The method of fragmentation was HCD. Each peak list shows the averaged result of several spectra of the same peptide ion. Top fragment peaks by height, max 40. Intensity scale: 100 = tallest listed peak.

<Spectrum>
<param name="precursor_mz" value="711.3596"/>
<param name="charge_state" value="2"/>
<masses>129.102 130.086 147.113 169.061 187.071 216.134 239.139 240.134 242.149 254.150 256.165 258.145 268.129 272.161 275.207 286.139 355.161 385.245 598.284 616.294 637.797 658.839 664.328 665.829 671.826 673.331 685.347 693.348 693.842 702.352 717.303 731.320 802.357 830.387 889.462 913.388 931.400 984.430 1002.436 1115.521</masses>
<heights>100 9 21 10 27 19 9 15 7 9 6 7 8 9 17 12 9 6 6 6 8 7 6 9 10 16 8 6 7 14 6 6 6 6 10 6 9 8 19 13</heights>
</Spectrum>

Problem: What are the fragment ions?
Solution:
169.06  b(2)-H2O+
187.07  b(2)+
258.15  a(3)+
268.13  b(3)-H2O+
286.14  b(3)+
355.16  b(4)-H2O+
598.28  b(6)-H2O+
616.29  b(6)+
702.35  parent-H2O++
731.32  b(7)+
802.36  b(8)+
913.39  b(9)-H2O+
931.40  b(9)+
984.43  b(10)-H2O+
1002.44  b(10)+
1115.52  b(11)+

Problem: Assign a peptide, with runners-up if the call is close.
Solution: EGVSKDDAEALKK[Dioxidation]
Estimated confidence: 99%

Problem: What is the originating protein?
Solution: Large ribosomal subunit protein bL12 (rplL, P0A7K2), residues 97 to 109.

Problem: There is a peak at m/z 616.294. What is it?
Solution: The ion b(6)+ accounts for m/z 616.294: the first 6 residues (EGVSKD), charge 1+.